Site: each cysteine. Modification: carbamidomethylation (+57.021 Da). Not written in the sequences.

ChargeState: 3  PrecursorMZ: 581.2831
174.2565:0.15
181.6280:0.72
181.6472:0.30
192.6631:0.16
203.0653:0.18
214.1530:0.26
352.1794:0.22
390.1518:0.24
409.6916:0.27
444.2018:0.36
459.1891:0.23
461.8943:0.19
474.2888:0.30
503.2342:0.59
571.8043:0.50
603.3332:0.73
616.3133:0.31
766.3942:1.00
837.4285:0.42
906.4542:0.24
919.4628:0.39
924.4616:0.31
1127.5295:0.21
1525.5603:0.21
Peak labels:
- y4+, 474.2888
- y5+ +E, 603.3332
- y6+ +Y, 766.3942
- y7+ +A, 837.4285
- y8+ +S, 924.4616
- b3+ +DHH, 390.1518
- b4+ +L, 503.2342
- b5+ +L, 616.3133
- b6++ +S, 352.1794
- b7++ +D, 409.6916
- y8-H2O+, 906.4542
- b8-H2O++, 444.2018
- SD internal, 203.0653
Proposed sequence: DHHLLSDSAYEDLVK - firm
Mods: none; Monoisotopic mass: 1740.8319 Da; Termini: one end was not made by the enzyme; Order taken from the database: D1-H3, D12-K15

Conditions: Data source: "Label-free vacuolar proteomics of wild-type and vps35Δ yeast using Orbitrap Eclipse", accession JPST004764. The sample is from Saccharomyces cerevisiae. Sample details: strain: BY4741; material: isolated vacuoles; genotype: vps35 deletion; time: stationary phase. The peptides come from proteins digested with trypsin. Fragment spectra were generated by HCD and measured on Orbitrap Eclipse.